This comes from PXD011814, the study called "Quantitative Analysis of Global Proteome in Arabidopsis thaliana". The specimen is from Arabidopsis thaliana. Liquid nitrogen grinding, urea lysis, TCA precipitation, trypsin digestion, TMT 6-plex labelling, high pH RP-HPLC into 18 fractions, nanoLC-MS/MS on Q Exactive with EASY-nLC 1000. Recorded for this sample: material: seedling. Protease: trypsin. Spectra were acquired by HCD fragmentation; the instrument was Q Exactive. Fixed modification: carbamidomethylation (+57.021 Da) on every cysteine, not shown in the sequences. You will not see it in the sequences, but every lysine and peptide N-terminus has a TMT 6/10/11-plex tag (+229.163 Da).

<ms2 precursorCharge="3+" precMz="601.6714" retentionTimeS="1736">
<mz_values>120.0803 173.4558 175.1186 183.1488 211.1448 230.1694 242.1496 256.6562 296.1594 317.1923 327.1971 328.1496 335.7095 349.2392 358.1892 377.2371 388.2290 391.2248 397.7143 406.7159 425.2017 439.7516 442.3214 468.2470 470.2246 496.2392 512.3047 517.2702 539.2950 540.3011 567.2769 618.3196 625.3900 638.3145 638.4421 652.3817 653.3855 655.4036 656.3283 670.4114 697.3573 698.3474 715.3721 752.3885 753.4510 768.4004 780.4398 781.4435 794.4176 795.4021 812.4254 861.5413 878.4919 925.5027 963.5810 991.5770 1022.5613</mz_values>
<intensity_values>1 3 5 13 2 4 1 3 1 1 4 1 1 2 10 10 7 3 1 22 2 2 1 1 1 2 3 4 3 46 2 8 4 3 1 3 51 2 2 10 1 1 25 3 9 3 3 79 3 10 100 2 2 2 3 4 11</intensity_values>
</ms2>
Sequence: FYLQPLPPTEAAAR 99%
PTMs: only the fixed ones
Elemental formula: C82[13C]4H132N19[15N]O22
Intensity explained: 90%
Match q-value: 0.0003
Precursor neutral mass: 1801.992 Da
Stretches of unproven order: none
Fragment matches:
immonium F 120.0803
y1 175.1186
PL-CO internal 183.1488
PL internal 211.1448
intact tag 230.1694
LQ internal 242.1496
PPT internal 296.1594
y3 317.1923
PTE internal 328.1496
a1 349.2392
y7++ 358.1892
b1 377.2371
y4 388.2290
y8-H2O++ 397.7143
y8++ 406.7159
PPTE internal 425.2017
PTEAA internal 470.2246
PPTEA internal 496.2392
a2 512.3047
y5 517.2702
b2 540.3011
PPTEAA internal 567.2769
y6 618.3196
a3 625.3900
b3 653.3855
y7-H2O 697.3573
y7-NH3 698.3474
y7 715.3721
a4 753.4510
b4 781.4435
y8-H2O 794.4176
y8-NH3 795.4021
y8 812.4254
b5 878.4919
y9 925.5027
a6 963.5810
b6 991.5770
y10 1022.5613